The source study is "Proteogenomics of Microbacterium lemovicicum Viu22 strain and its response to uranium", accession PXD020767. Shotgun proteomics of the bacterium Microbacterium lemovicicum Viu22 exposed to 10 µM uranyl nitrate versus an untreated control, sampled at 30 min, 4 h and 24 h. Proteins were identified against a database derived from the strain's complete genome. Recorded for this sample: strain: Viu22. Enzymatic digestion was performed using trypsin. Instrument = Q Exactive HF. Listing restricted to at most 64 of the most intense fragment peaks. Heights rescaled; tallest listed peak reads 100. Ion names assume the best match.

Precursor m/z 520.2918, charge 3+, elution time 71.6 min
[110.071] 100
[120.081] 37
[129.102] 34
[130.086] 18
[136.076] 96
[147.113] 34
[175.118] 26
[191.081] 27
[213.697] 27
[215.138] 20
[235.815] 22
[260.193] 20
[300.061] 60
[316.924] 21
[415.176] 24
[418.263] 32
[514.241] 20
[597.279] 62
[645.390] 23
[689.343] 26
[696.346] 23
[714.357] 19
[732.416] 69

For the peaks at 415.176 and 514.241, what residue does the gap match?
The spacing of 99.065 matches valine (V), whose residue mass is 99.068.

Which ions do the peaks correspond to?
- 147.11: y1
- 260.19: y2
- 418.26: y4
- 645.39: y7
- 732.42: y8
- 415.18: b4
- 514.24: b5
- 714.36: b7
- 129.10: y1-H2O
- 130.09: y1-NH3
- 597.28: b6-H2O
- 696.35: b7-H2O
- 215.14: int LT
- 110.07: imm(H)
- 136.08: imm(Y)

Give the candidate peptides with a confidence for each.
1) GYHGVTVLSGGLTGLK (0.99)

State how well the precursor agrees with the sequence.
The deviation from the calculated m/z of 520.2911 is +1.3 ppm.

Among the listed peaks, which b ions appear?
b4, b5 and b7.

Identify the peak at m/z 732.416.
m/z 732.416: y8, the last 8 residues (SGGLTGLK), charge 1+.